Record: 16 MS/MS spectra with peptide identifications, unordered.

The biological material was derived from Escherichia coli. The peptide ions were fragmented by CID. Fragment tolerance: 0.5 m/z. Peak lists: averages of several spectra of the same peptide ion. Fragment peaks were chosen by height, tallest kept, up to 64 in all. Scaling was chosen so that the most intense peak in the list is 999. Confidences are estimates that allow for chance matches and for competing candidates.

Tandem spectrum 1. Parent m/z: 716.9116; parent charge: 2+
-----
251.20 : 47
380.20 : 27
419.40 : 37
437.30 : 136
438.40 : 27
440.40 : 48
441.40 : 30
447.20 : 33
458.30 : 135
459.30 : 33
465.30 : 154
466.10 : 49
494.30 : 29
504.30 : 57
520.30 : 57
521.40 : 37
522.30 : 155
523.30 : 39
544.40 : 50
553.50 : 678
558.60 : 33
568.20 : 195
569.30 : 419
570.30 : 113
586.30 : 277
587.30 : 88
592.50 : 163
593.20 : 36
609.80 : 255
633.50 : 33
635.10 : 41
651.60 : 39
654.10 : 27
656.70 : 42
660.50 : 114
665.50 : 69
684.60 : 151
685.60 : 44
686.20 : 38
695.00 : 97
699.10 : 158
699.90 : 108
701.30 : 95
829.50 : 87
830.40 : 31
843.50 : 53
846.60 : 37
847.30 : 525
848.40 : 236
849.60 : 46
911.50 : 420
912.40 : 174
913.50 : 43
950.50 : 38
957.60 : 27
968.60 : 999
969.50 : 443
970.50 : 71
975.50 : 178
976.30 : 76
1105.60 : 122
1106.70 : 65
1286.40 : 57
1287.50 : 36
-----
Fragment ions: a4 at 437.30, y4 at 458.30, y4 M+1 at 459.30, b4 at 465.30, b4 M+1 at 466.10, a5 at 494.30, b5-H2O at 504.30, b5 at 522.30, b5 M+1 at 523.30, y10++ at 553.50, y5-NH3 at 569.30, y5-NH3 M+1 at 570.30, y5 at 586.30, y5 M+1 at 587.30, y11++ at 609.80, y12++ at 660.50, y6 at 701.30, b8-H2O at 829.50, b8-H2O M+1 at 830.40, b8 at 847.30, b8 M+1 at 848.40, y8 at 911.50, y8 M+1 at 912.40, y9-H2O at 950.50, b9-H2O at 957.60, y9 at 968.60, y9 M+1 at 969.50, b9 at 975.50, y10 at 1105.60, y10 M+1 at 1106.70
Candidate sequences:
1. ITLHGPLDQPTLK | 0.99
Modified residues: none

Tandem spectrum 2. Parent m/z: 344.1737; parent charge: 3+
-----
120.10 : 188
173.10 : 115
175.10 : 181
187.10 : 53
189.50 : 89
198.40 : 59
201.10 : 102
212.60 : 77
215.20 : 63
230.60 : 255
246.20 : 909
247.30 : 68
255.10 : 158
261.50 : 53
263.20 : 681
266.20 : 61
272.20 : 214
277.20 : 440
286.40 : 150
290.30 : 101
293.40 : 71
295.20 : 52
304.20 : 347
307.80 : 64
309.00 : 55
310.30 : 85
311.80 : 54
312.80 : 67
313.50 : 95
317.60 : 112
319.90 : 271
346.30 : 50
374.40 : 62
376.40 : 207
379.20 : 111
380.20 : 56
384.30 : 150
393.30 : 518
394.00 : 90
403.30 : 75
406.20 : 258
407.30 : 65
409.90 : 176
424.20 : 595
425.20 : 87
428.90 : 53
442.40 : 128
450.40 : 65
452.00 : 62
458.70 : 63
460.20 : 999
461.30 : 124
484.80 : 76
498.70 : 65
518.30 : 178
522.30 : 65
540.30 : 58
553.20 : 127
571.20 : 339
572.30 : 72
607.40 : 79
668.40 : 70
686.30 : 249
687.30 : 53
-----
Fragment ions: imm(F) at 120.10, y3++ at 173.10, y1 at 175.10, b4++ at 212.60, y4++ at 230.60, y2 at 246.20, b2 at 266.20, b5-H2O++ at 277.20, b5++ at 286.40, y5++ at 304.20, b7-H2O++ at 384.30, b7++ at 393.30, b4-H2O at 406.20, b4-H2O M+1 at 407.30, b4 at 424.20, b4 M+1 at 425.20, y4 at 460.20, y4 M+1 at 461.30, b5-H2O at 553.20, b5 at 571.20, b5 M+1 at 572.30, y5 at 607.40, b6 at 686.30, b6 M+1 at 687.30
Candidate sequences:
1. HQGTFDVAR | 0.99
Modified residues: none

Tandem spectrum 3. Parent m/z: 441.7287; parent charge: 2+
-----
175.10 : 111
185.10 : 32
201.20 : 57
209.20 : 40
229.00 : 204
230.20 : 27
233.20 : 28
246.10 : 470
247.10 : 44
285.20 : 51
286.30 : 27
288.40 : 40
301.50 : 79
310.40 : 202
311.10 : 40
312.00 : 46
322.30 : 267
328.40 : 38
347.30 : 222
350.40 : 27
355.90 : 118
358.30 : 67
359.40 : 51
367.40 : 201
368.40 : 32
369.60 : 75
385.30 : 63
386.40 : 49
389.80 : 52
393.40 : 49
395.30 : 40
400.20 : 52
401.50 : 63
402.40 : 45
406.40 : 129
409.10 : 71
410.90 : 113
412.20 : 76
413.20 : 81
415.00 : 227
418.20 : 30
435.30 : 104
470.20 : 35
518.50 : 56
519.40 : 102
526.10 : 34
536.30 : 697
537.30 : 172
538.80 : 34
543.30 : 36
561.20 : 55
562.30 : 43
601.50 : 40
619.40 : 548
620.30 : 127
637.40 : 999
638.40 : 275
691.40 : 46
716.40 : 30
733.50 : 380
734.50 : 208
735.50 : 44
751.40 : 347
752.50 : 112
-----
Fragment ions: y1 at 175.10, b2-NH3 at 229.00, b2 at 246.10, y2 at 322.30, b3 at 347.30, y6-H2O++ at 367.40, y3 at 435.30, y4-NH3 at 519.40, y4 at 536.30, y4 M+1 at 537.30, b5-H2O at 543.30, b5 at 561.20, y5 at 637.40, y5 M+1 at 638.40, b6-NH3 at 691.40, y6 at 751.40, y6 M+1 at 752.50
Candidate sequences:
1. MNTTLFR | 0.99
Modified residues: none

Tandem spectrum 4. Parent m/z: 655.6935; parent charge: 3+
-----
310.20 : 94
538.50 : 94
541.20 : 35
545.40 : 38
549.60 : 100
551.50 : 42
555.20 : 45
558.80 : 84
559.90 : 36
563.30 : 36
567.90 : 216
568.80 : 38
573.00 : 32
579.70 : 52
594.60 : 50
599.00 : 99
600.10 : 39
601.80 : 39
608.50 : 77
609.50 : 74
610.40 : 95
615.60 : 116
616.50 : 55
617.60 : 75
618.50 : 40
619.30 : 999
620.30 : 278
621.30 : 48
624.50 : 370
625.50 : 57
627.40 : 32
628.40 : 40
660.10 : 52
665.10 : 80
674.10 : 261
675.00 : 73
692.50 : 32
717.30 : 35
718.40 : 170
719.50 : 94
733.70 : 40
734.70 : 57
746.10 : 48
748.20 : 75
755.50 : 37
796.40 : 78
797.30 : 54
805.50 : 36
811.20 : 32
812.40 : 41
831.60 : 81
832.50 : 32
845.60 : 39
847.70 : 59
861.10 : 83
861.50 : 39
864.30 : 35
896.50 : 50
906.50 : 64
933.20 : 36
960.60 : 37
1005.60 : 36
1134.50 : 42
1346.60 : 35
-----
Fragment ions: y5++ or b6-H2O++ at 310.20, b11-H2O++ at 558.80, b11++ at 567.90, b12-H2O++ at 615.60, y5 at 619.30, y5 M+1 at 620.30, b12++ at 624.50, b13++ at 674.10, y6 at 718.40, y6 M+1 at 719.50, y7 at 831.60, y7 M+1 at 832.50, b16++ at 845.60, y16++ at 861.10, b9 at 906.50, y8 at 960.60, b10 at 1005.60, b11 at 1134.50
Candidate sequences:
1. LMASHPGLVVELVPM[+15.9949]VTR | 0.99
Modified residues: oxidation on M15

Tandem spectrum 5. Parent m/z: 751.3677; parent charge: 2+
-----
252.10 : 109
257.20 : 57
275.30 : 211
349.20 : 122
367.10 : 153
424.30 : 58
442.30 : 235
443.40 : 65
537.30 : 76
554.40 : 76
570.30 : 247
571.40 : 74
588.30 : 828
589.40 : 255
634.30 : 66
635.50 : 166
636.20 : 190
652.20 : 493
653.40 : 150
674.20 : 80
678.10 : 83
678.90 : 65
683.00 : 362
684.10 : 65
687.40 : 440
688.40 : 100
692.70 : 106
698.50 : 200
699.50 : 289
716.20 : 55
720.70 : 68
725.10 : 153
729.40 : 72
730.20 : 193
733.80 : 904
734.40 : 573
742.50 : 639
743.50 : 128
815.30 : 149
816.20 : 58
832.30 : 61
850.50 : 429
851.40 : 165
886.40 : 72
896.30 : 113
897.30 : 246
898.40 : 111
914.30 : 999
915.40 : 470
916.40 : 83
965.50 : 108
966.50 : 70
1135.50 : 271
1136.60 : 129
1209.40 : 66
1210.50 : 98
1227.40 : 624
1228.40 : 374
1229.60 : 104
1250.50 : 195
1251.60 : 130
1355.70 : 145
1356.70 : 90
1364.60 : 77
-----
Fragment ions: b2 at 252.10, y2-H2O at 257.20, y2 at 275.30, b3-H2O at 349.20, b3 at 367.10, b4 at 424.30, b5 at 537.30, y5-H2O at 570.30, y5-H2O M+1 at 571.40, y5 at 588.30, y5 M+1 at 589.40, b6-H2O at 634.30, b6 at 652.20, y12++ at 683.00, y6 at 687.40, y6 M+1 at 688.40, parent-H2O++ at 742.50, b7 at 815.30, b7 M+1 at 816.20, y7-H2O at 832.30, y7 at 850.50, y7 M+1 at 851.40, a8 at 886.40, b8-H2O at 896.30, b8-NH3 at 897.30, b8-NH3 M+1 at 898.40, b8 at 914.30, b8 M+1 at 915.40, y8 at 965.50, y8 M+1 at 966.50, y10 at 1135.50, y10 M+1 at 1136.60, b11-H2O at 1209.40, b11-NH3 at 1210.50, b11 at 1227.40, b11 M+1 at 1228.40, y11 at 1250.50, y11 M+1 at 1251.60, b12 at 1355.70, b12 M+1 at 1356.70, y12 at 1364.60
Candidate sequences:
1. HNDGLDYVPTDKK | 0.99
Modified residues: none

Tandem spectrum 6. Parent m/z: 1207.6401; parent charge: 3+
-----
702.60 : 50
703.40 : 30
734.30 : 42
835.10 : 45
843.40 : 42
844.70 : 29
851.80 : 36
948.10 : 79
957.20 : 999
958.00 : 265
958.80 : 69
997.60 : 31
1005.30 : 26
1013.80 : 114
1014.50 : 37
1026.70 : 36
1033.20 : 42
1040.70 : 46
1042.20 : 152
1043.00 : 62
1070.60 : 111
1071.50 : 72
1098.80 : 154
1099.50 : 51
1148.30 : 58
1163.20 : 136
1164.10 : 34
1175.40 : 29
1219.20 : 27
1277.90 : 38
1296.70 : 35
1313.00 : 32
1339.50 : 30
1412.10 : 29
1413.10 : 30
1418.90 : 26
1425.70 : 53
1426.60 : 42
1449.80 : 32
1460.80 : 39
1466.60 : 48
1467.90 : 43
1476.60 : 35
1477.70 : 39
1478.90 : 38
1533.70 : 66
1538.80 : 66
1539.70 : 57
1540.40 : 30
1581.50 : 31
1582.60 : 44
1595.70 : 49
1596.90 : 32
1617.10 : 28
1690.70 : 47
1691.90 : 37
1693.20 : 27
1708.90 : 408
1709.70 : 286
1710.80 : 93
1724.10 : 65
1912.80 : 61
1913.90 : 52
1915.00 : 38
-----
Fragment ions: y18++ at 957.20, b10 at 997.60, y19++ at 1013.80, y20++ at 1042.20, y10 at 1070.60, y10 M+1 at 1071.50, y21++ at 1098.80, y22++ at 1163.20, b13 at 1296.70, y28++ at 1412.10, b14 at 1425.70, b14 M+1 at 1426.60, y14-NH3 at 1449.80, b15 at 1538.80, b15 M+1 at 1539.70, b16 at 1595.70, b17 at 1708.90, b34++ at 1724.10, y18 at 1912.80, y18 M+1 at 1913.90
Candidate sequences:
1. IIDTLIEAGADALELGIPFSDPLADGPTIQNATLR | 0.90
Modified residues: none

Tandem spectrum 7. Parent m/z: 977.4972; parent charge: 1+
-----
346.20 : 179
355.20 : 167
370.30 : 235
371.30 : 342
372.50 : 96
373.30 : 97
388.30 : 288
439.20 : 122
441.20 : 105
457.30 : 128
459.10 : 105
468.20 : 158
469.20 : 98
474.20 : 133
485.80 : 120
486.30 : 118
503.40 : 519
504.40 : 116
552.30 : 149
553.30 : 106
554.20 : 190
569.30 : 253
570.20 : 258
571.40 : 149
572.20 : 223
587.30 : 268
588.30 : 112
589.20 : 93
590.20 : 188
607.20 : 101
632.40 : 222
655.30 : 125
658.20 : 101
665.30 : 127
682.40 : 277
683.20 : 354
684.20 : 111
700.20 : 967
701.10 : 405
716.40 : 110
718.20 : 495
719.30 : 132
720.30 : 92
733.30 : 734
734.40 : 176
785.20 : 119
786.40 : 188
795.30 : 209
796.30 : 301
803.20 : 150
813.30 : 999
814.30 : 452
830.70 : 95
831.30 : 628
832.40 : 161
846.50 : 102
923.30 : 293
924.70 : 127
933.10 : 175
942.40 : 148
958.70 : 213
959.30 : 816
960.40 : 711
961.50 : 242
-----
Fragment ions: b3 at 346.20, y3-H2O at 370.30, y3-NH3 at 371.30, y3 at 388.30, b4-H2O at 457.30, y4 at 503.40, y4 M+1 at 504.40, b5-H2O at 572.20, b5 at 590.20, y5 at 632.40, b6-H2O at 700.20, b6-H2O M+1 at 701.10, b6 at 718.20, b6 M+1 at 719.30, y6 at 733.30, y6 M+1 at 734.40, b7-H2O at 813.30, b7-H2O M+1 at 814.30, b7 at 831.30, b7 M+1 at 832.40, y7 at 846.50, parent-H2O at 959.30
Candidate sequences:
1. MLTEDQIK | 0.99
Modified residues: none

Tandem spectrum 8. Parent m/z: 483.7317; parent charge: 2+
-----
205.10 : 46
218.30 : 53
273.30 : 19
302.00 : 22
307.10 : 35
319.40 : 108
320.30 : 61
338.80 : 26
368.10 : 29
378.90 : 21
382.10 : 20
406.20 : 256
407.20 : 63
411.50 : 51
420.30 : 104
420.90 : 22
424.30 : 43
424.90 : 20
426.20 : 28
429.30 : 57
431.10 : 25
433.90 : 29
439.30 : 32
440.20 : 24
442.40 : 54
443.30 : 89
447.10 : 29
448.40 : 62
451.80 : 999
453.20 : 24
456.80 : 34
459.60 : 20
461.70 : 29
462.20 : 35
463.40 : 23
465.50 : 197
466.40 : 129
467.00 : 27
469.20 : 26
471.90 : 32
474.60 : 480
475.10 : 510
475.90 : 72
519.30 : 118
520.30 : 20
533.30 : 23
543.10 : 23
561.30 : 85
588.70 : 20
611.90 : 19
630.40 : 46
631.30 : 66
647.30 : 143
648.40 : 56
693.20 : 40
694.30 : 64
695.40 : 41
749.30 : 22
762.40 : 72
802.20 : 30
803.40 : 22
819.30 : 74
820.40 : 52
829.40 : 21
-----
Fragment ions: b2 at 205.10, y2 at 218.30, y3 at 319.40, y4 at 406.20, y4 M+1 at 407.20, a4 at 420.30, b4-NH3 at 431.10, parent-H2O++ at 475.10, y5 at 519.30, y5 M+1 at 520.30, b5 at 561.30, b6-NH3 at 631.30, y6 at 647.30, b7 at 749.30, y7 at 762.40
Candidate sequences:
1. M[+15.9949]GDQLSTAK | 0.99
Modified residues: oxidation on M1

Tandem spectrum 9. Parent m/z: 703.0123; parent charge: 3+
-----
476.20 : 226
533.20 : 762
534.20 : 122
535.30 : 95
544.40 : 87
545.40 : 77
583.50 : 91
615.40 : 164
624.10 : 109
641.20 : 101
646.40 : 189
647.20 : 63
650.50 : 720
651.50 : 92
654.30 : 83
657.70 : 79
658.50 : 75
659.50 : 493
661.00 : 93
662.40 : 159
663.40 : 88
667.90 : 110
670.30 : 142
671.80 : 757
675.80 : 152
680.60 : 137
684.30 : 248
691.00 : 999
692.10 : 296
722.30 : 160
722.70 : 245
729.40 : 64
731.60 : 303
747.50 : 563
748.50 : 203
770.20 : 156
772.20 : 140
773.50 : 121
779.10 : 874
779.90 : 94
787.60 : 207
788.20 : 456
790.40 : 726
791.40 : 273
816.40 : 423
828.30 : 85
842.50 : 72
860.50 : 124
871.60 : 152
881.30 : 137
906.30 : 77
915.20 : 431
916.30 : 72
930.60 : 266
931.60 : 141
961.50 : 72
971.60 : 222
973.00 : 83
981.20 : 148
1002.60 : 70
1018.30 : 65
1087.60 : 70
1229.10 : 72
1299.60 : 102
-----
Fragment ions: y4 at 476.20, y5 or b5 at 533.20, b12-H2O++ at 615.40, y6 at 646.40, y13++ at 659.50, b6 at 662.40, b6 M+1 at 663.40, b13-H2O++ at 671.80, b14-H2O++ at 722.30, y7-H2O at 729.40, b14++ at 731.60, y7 at 747.50, y7 M+1 at 748.50, b15-H2O++ or y15-H2O++ at 779.10, y15++ or b15++ at 788.20, b7 at 790.40, b7 M+1 at 791.40, b16++ at 816.40, y8-H2O at 842.50, y8 at 860.50, b17++ at 881.30, y9 at 961.50, b9 at 1002.60, y11-H2O at 1087.60
Candidate sequences:
1. M[+15.9949]ISGQEQPDSGTITLGETVK | 0.99
Modified residues: oxidation on M1

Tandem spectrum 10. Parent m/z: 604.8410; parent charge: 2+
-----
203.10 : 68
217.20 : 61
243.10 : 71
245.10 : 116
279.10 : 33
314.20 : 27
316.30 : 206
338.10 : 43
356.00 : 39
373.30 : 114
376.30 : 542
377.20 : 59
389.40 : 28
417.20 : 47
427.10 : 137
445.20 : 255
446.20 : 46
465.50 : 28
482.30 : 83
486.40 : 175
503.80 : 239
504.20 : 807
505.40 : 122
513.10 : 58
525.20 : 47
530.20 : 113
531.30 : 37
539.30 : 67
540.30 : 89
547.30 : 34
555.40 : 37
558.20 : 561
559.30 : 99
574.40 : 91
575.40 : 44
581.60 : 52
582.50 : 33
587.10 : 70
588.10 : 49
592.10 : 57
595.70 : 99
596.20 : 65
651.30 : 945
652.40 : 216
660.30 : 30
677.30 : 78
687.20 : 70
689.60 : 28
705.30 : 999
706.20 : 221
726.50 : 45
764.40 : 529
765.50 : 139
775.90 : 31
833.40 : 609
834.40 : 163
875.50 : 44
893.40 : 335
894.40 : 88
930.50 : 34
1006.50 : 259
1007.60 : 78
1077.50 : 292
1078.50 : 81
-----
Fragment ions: b2 at 203.10, y2 at 279.10, y3 at 376.30, y3 M+1 at 377.20, b4-H2O at 427.10, b4 at 445.20, b4 M+1 at 446.20, y8++ at 503.80, y4 at 504.20, y4 M+1 at 505.40, b5-H2O at 540.30, b5 at 558.20, b5 M+1 at 559.30, parent-H2O++ at 595.70, y5 at 651.30, y5 M+1 at 652.40, a6 at 677.30, b6-H2O at 687.20, b6 at 705.30, b6 M+1 at 706.20, y6 at 764.40, y6 M+1 at 765.50, b7 at 833.40, b7 M+1 at 834.40, y7-H2O at 875.50, y7 at 893.40, y7 M+1 at 894.40, b8 at 930.50, y8 at 1006.50, y8 M+1 at 1007.60, b9 or y9 at 1077.50
Candidate sequences:
1. MALELFKPFI | 0.99
Modified residues: none

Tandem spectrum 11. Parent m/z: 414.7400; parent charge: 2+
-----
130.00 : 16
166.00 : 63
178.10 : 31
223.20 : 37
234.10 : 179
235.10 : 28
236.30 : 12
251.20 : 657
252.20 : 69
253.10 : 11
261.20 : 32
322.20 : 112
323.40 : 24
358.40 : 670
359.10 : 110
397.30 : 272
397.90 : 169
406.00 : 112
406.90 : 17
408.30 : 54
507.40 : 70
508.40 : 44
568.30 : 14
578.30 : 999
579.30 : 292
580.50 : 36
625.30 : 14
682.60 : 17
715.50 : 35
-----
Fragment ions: a2 at 223.20, b2 at 251.20, y3 at 261.20, b3 at 322.20, y7++ at 358.40, parent-H2O++ at 406.00, y4 at 408.30, y5 at 507.40, b5 at 568.30, y6 at 578.30, y6 M+1 at 579.30, y7 at 715.50
Candidate sequences:
1. IHAVFGGK | 0.99
Modified residues: none

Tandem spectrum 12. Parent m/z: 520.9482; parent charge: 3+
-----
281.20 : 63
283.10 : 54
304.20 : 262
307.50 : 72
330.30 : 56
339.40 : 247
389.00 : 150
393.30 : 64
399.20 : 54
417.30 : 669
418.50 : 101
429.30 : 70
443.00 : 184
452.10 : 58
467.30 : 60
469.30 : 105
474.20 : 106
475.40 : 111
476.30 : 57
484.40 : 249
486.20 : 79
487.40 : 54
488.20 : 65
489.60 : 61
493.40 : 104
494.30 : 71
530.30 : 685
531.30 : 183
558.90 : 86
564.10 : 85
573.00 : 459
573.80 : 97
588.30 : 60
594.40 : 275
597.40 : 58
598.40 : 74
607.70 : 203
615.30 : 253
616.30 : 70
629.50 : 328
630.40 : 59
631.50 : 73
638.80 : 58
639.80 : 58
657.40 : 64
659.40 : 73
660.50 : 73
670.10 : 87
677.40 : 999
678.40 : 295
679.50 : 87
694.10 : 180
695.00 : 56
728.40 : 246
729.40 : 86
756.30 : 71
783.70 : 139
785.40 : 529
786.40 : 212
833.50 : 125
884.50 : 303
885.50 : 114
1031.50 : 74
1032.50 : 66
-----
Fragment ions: y2 at 304.20, y5++ at 339.40, y6++ at 389.00, b7++ at 393.30, y3-H2O at 399.20, y3 at 417.30, b8++ at 443.00, b4-NH3 at 469.30, y8++ at 474.20, b4 at 486.20, y4 at 530.30, y4 M+1 at 531.30, b10++ at 573.00, b5-H2O at 597.40, b5 at 615.30, b5 M+1 at 616.30, b11++ at 629.50, y5-H2O at 659.40, y5 at 677.40, y5 M+1 at 678.40, b12++ at 694.10, b6 at 728.40, b6 M+1 at 729.40, b7 at 785.40, b7 M+1 at 786.40, y7 at 833.50, b8 at 884.50, b8 M+1 at 885.50, b9 at 1031.50
Candidate sequences:
1. KLEDELGVM[+15.9949]LLER | 0.99
Modified residues: oxidation on M9

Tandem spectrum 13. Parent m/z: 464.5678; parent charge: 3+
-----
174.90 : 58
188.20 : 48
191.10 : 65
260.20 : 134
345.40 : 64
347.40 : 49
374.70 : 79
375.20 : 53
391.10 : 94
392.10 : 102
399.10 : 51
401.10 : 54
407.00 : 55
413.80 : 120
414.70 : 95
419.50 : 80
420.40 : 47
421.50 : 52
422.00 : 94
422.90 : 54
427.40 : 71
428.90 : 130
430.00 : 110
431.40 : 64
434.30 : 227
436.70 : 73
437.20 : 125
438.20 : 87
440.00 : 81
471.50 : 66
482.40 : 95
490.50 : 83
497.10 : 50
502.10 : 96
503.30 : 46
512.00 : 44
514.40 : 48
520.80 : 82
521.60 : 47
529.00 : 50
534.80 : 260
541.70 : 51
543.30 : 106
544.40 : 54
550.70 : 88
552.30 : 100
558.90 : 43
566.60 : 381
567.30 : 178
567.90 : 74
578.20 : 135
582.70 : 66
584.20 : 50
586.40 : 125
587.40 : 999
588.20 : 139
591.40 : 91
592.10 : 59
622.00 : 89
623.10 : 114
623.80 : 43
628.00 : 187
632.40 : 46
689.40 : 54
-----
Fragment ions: a2 at 191.10, y2 at 260.20, y9+++ at 392.10, y6++ at 413.80, y7++ at 482.40, b8++ at 502.10, y4 at 552.30, b9++ at 566.60, y9++ at 587.40, y10++ or b10++ at 623.10, y5 at 689.40
Candidate sequences:
1. M[+15.9949]APIHHHYELK | 0.99
Modified residues: oxidation on M1

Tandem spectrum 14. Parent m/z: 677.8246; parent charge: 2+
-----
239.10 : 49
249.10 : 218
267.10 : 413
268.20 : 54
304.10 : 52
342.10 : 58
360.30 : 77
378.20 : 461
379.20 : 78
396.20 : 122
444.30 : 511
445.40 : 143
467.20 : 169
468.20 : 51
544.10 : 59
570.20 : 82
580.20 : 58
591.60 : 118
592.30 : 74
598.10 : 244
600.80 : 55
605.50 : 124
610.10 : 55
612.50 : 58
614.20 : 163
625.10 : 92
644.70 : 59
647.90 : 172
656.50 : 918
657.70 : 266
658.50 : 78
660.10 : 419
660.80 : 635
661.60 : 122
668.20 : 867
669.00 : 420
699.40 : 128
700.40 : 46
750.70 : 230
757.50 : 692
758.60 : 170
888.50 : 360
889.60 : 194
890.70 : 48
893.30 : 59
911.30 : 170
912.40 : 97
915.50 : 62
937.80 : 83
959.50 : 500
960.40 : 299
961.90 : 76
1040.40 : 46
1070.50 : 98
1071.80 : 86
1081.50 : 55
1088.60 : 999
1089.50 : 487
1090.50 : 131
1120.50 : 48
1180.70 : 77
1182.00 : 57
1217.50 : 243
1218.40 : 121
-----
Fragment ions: a2 at 239.10, b2-H2O at 249.10, b2 at 267.10, b3-H2O at 378.20, b3 at 396.20, y4 at 444.30, y4 M+1 at 445.40, b4 at 467.20, b4 M+1 at 468.20, a5 at 570.20, b5-H2O at 580.20, b5 at 598.10, y6 at 656.50, b6 at 699.40, b6 M+1 at 700.40, y7 at 757.50, y7 M+1 at 758.60, y8 at 888.50, y8 M+1 at 889.60, b8-H2O at 893.30, b8 at 911.30, b8 M+1 at 912.40, y9 at 959.50, y9 M+1 at 960.40, y10-H2O at 1070.50, b10 at 1081.50, y10 at 1088.60, y10 M+1 at 1089.50, b11 at 1180.70, y11 at 1217.50, y11 M+1 at 1218.40
Candidate sequences:
1. HEEAMTPDAVVR | 0.99
Modified residues: none

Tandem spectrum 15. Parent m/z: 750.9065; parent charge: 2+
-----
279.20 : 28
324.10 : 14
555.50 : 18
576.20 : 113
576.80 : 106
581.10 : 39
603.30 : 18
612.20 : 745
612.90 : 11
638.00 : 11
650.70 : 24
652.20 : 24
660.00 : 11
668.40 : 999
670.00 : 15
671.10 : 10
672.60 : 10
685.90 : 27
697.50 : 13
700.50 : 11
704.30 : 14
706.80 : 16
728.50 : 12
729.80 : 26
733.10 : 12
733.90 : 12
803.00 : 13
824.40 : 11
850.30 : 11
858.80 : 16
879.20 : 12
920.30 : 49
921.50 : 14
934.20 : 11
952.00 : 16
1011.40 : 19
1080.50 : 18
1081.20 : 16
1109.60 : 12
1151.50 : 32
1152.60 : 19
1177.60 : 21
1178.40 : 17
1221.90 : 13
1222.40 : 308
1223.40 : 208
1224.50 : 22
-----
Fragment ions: y2 at 279.20, b6 at 581.10, b7 at 652.20, y9 at 920.30, b12 at 1151.50, b12 M+1 at 1152.60, y12 at 1177.60, y12 M+1 at 1178.40, b13 at 1222.40, b13 M+1 at 1223.40
Candidate sequences:
1. IPISGIAGDQQAALF | 0.90
Modified residues: none

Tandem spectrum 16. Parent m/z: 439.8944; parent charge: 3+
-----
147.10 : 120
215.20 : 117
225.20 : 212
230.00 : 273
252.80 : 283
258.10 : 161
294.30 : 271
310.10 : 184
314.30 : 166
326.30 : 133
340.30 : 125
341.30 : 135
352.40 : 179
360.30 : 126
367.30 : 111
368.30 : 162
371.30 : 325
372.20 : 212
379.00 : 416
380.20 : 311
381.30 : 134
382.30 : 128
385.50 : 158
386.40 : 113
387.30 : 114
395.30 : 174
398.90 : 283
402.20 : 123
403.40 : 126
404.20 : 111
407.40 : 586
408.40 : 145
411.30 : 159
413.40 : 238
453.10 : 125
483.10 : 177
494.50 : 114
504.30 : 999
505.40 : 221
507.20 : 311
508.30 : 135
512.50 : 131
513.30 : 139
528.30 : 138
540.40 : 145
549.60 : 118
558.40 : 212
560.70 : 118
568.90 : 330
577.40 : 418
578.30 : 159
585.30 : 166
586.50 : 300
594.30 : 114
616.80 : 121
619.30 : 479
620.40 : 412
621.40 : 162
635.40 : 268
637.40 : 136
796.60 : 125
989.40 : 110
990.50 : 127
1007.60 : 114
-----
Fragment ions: y1 at 147.10, y4++ at 252.80, y2 at 294.30, b3 at 314.30, y6++ at 367.30, b4-H2O at 395.30, b8-H2O++ at 398.90, y3 at 407.40, y3 M+1 at 408.40, b4 at 413.40, y4 at 504.30, y4 M+1 at 505.40, b5 at 528.30, b11-H2O++ at 577.40, b6 at 585.30, b11++ at 586.50, y5 at 619.30
Candidate sequences:
1. IAEVDGNDPLFK | 0.99
Modified residues: none